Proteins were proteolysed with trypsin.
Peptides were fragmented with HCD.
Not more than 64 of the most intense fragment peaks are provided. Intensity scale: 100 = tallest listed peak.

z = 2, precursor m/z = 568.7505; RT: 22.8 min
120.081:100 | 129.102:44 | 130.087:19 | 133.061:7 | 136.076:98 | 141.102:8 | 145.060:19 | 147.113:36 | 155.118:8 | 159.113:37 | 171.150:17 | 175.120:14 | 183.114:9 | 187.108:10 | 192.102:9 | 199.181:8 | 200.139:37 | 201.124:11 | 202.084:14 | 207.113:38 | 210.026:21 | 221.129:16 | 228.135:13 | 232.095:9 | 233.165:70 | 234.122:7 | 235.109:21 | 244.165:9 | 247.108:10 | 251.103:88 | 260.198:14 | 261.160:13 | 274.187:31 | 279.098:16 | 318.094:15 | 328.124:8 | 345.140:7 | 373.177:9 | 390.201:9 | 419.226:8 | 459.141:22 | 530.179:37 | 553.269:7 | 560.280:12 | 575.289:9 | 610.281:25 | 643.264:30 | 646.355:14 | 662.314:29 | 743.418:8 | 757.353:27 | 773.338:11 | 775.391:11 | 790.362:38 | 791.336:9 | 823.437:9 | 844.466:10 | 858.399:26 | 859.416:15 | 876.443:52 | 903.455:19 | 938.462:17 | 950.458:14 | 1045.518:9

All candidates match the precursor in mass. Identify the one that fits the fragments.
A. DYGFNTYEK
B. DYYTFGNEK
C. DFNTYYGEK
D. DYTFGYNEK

D.

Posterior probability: 99%
Peak identities: imm(F) 120.081, y1-H2O 129.102, y1-NH3 130.087, imm(Y) 136.076, y1 147.113, a2 251.103, b2 279.098, y3-NH3 373.177, y3 390.201, y4 553.269, y5 610.281, y6 757.353, y7 858.399
Likely co-fragmented peptide: FITENLNASK (2+), giving b2 261.160, y4 419.226, y6 646.355, y7 775.391, y8 876.443, b8 903.455